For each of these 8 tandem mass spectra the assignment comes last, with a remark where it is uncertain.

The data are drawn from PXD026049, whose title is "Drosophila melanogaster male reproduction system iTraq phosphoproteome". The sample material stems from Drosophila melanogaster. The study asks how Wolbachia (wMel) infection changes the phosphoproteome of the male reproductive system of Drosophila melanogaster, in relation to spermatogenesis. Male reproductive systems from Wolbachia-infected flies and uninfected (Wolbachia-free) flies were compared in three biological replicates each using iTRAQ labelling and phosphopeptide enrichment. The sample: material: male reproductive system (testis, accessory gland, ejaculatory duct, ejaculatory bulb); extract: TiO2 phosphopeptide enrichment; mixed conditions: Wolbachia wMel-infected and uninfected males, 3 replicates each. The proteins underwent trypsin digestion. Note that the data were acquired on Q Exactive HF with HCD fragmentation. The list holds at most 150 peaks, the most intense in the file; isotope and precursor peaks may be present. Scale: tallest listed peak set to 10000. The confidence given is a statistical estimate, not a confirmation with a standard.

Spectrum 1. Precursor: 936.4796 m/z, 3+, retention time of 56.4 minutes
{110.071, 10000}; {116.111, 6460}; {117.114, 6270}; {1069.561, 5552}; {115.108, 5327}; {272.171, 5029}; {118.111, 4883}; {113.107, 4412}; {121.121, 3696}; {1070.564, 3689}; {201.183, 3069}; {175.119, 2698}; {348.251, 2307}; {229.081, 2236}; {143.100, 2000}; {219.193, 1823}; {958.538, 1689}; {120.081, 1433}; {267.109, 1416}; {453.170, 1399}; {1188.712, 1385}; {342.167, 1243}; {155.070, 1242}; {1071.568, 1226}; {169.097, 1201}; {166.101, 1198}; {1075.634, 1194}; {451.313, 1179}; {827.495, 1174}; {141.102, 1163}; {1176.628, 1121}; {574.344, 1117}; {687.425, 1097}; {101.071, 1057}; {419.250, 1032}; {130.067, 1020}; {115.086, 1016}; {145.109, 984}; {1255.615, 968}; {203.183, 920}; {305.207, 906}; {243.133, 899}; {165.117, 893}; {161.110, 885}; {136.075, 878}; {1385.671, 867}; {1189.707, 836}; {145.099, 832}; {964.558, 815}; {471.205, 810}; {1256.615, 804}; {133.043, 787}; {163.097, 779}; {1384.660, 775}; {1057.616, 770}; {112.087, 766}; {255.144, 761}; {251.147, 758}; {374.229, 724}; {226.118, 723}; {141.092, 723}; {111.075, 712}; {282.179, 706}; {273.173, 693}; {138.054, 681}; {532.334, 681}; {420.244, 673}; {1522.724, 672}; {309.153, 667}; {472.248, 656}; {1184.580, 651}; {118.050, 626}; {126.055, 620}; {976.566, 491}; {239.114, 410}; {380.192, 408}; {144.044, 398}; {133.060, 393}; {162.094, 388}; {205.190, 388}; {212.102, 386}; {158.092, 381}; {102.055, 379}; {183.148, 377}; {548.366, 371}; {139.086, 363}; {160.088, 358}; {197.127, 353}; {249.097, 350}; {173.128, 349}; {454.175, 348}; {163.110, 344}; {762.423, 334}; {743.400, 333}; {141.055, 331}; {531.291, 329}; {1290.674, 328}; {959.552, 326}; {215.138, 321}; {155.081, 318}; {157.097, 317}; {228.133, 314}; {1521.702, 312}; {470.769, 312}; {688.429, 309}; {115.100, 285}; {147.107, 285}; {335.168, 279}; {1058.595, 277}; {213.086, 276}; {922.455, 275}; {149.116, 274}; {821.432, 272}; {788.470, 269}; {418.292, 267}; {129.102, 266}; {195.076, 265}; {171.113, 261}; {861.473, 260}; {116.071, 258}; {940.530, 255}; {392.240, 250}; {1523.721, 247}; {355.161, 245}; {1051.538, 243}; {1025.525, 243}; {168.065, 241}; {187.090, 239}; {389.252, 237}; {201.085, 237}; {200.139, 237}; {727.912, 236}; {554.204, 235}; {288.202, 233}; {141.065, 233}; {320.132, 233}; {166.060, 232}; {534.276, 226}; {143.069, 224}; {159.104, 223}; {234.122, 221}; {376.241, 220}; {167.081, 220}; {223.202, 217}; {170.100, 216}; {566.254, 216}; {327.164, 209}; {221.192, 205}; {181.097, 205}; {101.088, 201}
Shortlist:
  (itraq8)-S(ph)SLLTSTVIHEADPTQTAVAEPR (prob. 55%)
  (itraq8)-SS(ph)LLTSTVIHEADPTQTAVAEPR (prob. 25%)
Localization is not certain.
Source protein: Microcephalin, isoform D (MCPH1, E1JH39) | Location: 464-486 | Species: Drosophila melanogaster
Peaks accounted for for the leading candidate:
Q immonium: 101.071
E immonium: 102.055
H immonium: 110.071
H immonium iso1: 111.075
R-NH3 immonium: 112.087
reporter ion: 113.107
reporter ion: 115.108
reporter ion: 116.111
reporter ion: 117.114
reporter ion: 118.111
reporter ion: 121.121
y1-NH3: 158.092
y1: 175.119
y2-NH3: 255.144
y2: 272.171
y2 iso1: 273.173
internal-PTQ-H2O: 309.153
internal-PTQ: 327.164
internal-IHE: 380.192
internal-HEAD: 453.170
internal-HEAD iso1: 454.175
y4: 472.248
b3-H3PO4: 574.344
b4-H3PO4: 687.425
b4-H3PO4 iso1: 688.429
b11-H3PO4²⁺: 727.912
y7: 743.400
b5-H3PO4: 788.470
b7-H3PO4: 976.566
y10-H2O: 1051.538
y10: 1069.561
y10 iso1: 1070.564
y10 iso2: 1071.568
b8-H3PO4: 1075.634
y11: 1184.580
b9-H3PO4: 1188.712
b9-H3PO4 iso1: 1189.707
y12: 1255.615
y12 iso1: 1256.615
y13: 1384.660
y13 iso1: 1385.671
y14: 1521.702

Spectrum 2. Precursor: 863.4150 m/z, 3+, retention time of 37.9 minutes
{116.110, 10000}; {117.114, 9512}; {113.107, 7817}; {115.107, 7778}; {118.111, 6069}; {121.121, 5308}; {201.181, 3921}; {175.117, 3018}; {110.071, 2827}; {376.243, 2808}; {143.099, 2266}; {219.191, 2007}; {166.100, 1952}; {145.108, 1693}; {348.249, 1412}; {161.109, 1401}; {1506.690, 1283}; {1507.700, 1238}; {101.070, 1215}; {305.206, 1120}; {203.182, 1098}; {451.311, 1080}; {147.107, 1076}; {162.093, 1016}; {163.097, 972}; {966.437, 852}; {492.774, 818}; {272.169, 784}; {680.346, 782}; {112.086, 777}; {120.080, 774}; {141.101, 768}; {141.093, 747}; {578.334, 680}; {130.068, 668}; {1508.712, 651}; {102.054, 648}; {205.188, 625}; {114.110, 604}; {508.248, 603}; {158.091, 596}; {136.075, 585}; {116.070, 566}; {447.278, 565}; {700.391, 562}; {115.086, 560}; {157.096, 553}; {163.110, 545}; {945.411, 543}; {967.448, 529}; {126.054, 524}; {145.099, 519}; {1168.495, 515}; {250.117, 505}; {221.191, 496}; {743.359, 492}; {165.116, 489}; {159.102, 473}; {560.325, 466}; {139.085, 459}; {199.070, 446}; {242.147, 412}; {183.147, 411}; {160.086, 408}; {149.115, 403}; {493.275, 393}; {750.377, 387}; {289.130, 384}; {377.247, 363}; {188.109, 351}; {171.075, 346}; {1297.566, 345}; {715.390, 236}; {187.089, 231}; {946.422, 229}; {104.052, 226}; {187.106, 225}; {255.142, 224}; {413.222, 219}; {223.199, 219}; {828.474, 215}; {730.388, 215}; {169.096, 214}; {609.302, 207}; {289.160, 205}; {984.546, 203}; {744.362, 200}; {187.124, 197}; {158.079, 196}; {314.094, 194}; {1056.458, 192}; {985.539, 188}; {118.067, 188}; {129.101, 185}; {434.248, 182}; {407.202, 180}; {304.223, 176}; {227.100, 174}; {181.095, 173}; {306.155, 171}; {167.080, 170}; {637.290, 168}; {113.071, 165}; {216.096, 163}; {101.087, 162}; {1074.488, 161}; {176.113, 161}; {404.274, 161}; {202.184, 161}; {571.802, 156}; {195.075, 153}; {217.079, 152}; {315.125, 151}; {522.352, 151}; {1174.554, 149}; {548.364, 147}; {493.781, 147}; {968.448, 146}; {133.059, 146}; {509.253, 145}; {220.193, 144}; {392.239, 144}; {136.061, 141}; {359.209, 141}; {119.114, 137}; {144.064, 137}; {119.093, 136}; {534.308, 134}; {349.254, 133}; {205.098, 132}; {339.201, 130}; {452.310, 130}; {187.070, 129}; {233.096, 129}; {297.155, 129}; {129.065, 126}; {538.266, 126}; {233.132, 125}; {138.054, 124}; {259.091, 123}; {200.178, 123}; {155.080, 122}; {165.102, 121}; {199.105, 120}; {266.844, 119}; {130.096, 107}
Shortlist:
  (itraq8)-AAGGRPST(ph)PIQSDSELETTMR (prob. 75%)
  (itraq8)-AAGGRPS(ph)TPIQSDSELETTMR (prob. 25%)
Localization is not certain.
Peaks accounted for for the leading candidate:
Q immonium: 101.070
E immonium: 102.054
M immonium: 104.052
R-NH3 immonium: 112.086
reporter ion: 113.107
reporter ion: 114.110
reporter ion: 115.107
reporter ion: 116.110
reporter ion: 117.114
reporter ion: 118.111
reporter ion: 119.114
reporter ion: 121.121
y1-NH3: 158.091
y1: 175.117
y2-NH3: 289.130
intact tag: 305.206
y2: 306.155
internal-PIQ: 339.201
a1: 348.249
a1 iso1: 349.254
b5²⁺: 359.209
b1: 376.243
b1 iso1: 377.247
y3: 407.202
b2: 447.278
b8-H3PO4²⁺: 492.774
b8-H3PO4²⁺ iso1: 493.275
b8-H3PO4²⁺ iso2: 493.781
y4: 508.248
y4 iso1: 509.253
y5: 637.290
b5-NH3: 700.391
y6: 750.377
y8: 966.437
y8 iso1: 967.448
y8 iso2: 968.448
b8-H3PO4: 984.546
y10: 1168.495
y13: 1506.690
y13 iso1: 1507.700
y13 iso2: 1508.712

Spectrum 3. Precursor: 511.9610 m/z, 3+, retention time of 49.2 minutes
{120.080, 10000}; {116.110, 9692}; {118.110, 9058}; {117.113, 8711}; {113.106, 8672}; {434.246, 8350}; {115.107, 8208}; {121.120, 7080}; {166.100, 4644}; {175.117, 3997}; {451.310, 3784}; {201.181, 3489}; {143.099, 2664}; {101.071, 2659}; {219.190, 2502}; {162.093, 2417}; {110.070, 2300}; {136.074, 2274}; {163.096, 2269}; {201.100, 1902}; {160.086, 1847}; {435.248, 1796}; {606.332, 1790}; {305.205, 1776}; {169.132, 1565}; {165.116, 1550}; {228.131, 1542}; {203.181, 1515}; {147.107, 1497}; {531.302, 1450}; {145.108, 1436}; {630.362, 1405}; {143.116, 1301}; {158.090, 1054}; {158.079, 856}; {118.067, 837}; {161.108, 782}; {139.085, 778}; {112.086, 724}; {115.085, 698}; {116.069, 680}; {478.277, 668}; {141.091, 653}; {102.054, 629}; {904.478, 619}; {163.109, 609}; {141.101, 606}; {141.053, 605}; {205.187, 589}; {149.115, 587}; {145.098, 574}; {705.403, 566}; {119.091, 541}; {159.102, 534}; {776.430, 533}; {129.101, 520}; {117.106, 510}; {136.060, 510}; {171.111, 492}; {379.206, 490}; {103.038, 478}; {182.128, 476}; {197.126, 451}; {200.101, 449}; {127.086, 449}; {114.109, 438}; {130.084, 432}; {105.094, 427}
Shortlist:
  (itraq8)-EPVQAVQVFGR (prob. 90%)
Bond coverage: 9 of 10 | Source protein: Small ribosomal subunit protein uS9 (RpS16, Q9W237) | Location: 7-17 | Species: Drosophila melanogaster
Peaks accounted for:
Q immonium: 101.071
E immonium: 102.054
R-NH3 immonium: 112.086
reporter ion: 113.106
reporter ion: 114.109
reporter ion: 115.107
reporter ion: 116.110
reporter ion: 117.106
reporter ion: 117.113
reporter ion: 118.110
reporter ion: 121.120
y1-NH3: 158.090
y1: 175.117
y3: 379.206
b1: 434.246
b1 iso1: 435.248
y4: 478.277
b2: 531.302
y5: 606.332
b3: 630.362
y6: 705.403
y7: 776.430
y8: 904.478

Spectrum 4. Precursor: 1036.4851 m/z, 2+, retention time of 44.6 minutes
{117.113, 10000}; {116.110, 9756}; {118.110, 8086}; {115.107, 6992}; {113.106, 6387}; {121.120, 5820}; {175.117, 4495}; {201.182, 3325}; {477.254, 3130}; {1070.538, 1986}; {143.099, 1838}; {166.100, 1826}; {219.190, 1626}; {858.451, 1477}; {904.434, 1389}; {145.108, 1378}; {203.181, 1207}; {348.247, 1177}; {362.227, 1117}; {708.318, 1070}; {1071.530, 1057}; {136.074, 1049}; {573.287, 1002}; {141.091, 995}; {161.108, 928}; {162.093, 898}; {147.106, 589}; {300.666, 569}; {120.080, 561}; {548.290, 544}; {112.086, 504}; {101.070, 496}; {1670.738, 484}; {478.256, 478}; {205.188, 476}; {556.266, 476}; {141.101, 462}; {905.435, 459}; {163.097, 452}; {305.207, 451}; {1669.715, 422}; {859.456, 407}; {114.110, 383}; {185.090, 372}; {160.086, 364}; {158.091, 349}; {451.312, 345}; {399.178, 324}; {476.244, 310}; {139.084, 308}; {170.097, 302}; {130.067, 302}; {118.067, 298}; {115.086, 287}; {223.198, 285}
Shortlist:
  (itraq8)-GDAC(cam)IT(ph)PDLTAPSVDR (prob. 90%)
Bond coverage: 9 of 15 | Source protein: PAX-interacting protein 1 (mu2, Q95RC8) | Location: 301-316 | Species: Drosophila melanogaster
Peaks accounted for:
R-NH3 immonium: 112.086
reporter ion: 113.106
reporter ion: 114.110
reporter ion: 115.107
reporter ion: 116.110
reporter ion: 117.113
reporter ion: 118.110
reporter ion: 121.120
y1-NH3: 158.091
y1: 175.117
intact tag: 305.207
b1: 362.227
y4: 476.244
b2: 477.254
b2 iso1: 478.256
b3: 548.290
y5-NH3: 556.266
y5: 573.287
b4: 708.318
y8: 858.451
y8 iso1: 859.456
b6-H3PO4: 904.434
b6-H3PO4 iso1: 905.435
y10: 1070.538

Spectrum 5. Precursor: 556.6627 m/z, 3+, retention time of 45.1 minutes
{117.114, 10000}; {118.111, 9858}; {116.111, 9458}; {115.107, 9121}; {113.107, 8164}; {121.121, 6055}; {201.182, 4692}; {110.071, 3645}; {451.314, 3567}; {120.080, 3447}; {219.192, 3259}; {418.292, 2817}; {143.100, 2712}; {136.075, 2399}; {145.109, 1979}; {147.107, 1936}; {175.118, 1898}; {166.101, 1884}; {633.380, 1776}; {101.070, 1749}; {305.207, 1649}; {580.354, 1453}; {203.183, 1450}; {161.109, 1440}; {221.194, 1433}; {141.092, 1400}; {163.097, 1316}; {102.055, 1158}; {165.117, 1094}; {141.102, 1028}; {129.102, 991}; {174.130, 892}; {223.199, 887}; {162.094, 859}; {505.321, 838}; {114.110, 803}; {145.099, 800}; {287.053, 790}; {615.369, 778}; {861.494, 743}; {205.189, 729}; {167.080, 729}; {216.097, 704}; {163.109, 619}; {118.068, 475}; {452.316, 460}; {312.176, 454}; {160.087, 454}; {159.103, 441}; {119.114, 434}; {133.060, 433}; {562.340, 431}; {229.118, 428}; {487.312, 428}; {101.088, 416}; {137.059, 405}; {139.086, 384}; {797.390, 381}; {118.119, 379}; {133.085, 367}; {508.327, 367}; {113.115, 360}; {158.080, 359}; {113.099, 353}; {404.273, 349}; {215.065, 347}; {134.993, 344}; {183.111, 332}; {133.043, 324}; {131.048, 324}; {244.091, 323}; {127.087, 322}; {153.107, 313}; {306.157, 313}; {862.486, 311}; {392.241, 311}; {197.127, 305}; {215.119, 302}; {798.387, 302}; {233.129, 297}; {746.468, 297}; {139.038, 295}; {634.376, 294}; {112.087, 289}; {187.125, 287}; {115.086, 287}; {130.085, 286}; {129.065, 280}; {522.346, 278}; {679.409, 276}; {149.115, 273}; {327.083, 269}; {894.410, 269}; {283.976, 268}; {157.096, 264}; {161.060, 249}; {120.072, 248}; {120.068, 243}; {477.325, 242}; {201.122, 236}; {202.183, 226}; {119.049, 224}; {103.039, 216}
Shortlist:
  (itraq8)-LSQLDQVEK(itraq8) (prob. 99%)
Bond coverage: 7 of 8 | Source protein: ATP synthase subunit O, mitochondrial (ATPsynO, Q24439) | Location: 47-55 | Species: Drosophila melanogaster
Peaks accounted for:
Q immonium: 101.070
E immonium: 102.055
reporter ion: 113.107
reporter ion: 113.115
reporter ion: 114.110
reporter ion: 115.107
reporter ion: 116.111
reporter ion: 117.114
reporter ion: 118.111
reporter ion: 118.119
reporter ion: 119.114
reporter ion: 121.121
intact tag: 305.207
b1: 418.292
y1: 451.314
y1 iso1: 452.316
a2: 477.325
b2-H2O: 487.312
b2: 505.321
y2-H2O: 562.340
y2: 580.354
b3-H2O: 615.369
b3: 633.380
b4: 746.468
b5: 861.494

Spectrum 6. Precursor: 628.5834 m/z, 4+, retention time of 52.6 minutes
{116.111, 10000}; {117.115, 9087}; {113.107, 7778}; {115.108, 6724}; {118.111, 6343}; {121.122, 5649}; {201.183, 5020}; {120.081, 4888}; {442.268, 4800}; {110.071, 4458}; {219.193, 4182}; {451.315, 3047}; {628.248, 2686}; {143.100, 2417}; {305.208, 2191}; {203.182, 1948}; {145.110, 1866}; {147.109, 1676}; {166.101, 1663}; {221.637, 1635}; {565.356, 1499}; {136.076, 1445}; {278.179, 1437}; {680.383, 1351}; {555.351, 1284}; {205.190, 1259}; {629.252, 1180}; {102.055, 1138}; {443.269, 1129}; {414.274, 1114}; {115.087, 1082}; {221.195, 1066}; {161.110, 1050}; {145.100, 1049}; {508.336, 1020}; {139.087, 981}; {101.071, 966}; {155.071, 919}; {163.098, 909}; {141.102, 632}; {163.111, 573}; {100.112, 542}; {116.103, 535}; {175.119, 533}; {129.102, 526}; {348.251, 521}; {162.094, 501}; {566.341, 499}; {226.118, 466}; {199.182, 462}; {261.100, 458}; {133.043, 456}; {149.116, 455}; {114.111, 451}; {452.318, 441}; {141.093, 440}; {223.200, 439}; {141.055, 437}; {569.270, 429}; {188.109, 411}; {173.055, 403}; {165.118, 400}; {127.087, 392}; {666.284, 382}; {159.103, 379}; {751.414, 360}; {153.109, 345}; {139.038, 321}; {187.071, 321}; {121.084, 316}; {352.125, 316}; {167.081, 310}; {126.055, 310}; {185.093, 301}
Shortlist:
  (itraq8)-HIIIS(ph)PERADPFADGGK(itraq8) (prob. 90%)
Bond coverage: 7 of 16
Peaks accounted for:
E immonium: 102.055
H immonium: 110.071
reporter ion: 113.107
reporter ion: 114.111
reporter ion: 115.108
reporter ion: 116.103
reporter ion: 116.111
reporter ion: 117.115
reporter ion: 118.111
reporter ion: 121.122
b1²⁺: 221.637
b2²⁺: 278.179
intact tag: 305.208
a1: 414.274
b1: 442.268
b1 iso1: 443.269
y1: 451.315
y1 iso1: 452.318
y2: 508.336
b2: 555.351
y3: 565.356
y4: 680.383
y5: 751.414

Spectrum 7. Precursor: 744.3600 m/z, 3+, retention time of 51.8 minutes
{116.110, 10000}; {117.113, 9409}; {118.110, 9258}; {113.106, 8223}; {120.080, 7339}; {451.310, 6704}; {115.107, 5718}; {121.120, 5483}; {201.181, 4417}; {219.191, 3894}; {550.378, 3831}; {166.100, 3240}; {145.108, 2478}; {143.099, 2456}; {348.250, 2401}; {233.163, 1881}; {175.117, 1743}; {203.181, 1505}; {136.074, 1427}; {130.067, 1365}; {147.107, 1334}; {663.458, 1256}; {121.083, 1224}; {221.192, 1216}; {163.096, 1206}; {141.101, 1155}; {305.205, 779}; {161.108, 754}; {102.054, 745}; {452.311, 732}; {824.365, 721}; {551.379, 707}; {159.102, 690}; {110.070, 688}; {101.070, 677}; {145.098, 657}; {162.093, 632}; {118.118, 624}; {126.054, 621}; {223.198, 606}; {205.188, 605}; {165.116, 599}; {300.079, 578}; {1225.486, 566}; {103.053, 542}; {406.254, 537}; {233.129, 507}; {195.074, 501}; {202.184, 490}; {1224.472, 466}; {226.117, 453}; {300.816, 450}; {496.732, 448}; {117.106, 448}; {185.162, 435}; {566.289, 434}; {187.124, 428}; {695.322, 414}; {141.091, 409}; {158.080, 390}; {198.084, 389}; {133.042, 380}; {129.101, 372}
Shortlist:
  (itraq8)-TC(cam)EET(ph)DSDVFLVK(itraq8) (prob. 65%)
  (itraq8)-TC(cam)EETDS(ph)DVFLVK(itraq8) (prob. 35%)
Localization is not certain.
Peaks accounted for for the leading candidate:
E immonium: 102.054
reporter ion: 113.106
reporter ion: 115.107
reporter ion: 116.110
reporter ion: 117.106
reporter ion: 117.113
reporter ion: 118.110
reporter ion: 118.118
reporter ion: 121.120
C(cam) immonium: 133.042
intact tag: 305.205
b1: 406.254
y1: 451.310
y1 iso1: 452.311
y2: 550.378
y2 iso1: 551.379
b2: 566.289
y3: 663.458
b3: 695.322
b4: 824.365
b8-H3PO4: 1224.472
b8-H3PO4 iso1: 1225.486

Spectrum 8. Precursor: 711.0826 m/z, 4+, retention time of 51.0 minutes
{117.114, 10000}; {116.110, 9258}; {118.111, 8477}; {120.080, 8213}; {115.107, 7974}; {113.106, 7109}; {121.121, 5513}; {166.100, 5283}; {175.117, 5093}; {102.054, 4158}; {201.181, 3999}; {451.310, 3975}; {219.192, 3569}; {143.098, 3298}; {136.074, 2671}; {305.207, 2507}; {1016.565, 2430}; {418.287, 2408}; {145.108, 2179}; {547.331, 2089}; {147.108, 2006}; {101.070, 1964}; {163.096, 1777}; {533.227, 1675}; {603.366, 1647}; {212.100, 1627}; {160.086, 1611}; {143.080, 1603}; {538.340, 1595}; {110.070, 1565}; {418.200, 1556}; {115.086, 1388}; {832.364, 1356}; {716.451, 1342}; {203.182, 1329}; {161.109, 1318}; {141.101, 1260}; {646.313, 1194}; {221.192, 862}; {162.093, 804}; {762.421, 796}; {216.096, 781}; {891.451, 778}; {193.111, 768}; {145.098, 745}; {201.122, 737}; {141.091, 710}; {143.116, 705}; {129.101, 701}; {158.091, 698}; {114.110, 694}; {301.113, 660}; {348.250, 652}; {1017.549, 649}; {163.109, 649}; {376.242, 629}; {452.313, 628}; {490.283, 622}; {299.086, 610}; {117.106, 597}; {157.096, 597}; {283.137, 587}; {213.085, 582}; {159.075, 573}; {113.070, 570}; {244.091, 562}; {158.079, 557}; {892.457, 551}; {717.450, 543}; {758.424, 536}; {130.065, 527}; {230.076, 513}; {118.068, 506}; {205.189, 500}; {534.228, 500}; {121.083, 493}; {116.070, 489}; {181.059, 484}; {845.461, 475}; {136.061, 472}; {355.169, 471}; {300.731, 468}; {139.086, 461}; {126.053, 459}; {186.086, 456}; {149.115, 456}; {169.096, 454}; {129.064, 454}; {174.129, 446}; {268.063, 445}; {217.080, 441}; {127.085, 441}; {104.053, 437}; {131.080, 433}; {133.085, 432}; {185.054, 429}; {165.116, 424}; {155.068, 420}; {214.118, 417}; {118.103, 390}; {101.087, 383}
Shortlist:
  (itraq8)-IETNEAAAAASANNFDDGELDQDR (prob. 90%)
Bond coverage: 9 of 23 | Source protein: E1 ubiquitin-activating enzyme (Uba1, Q8T0L3) | Location: 942-965 | Species: Drosophila melanogaster
Peaks accounted for:
Q immonium: 101.070
E immonium: 102.054
reporter ion: 113.106
reporter ion: 114.110
reporter ion: 115.107
reporter ion: 116.110
reporter ion: 117.106
reporter ion: 117.114
reporter ion: 118.103
reporter ion: 118.111
reporter ion: 121.121
y1-NH3: 158.091
y1: 175.117
intact tag: 305.207
y3: 418.200
b1: 418.287
y4: 533.227
y4 iso1: 534.228
b2: 547.331
y5: 646.313
b4: 762.421
y7: 832.364
b5: 891.451
b5 iso1: 892.457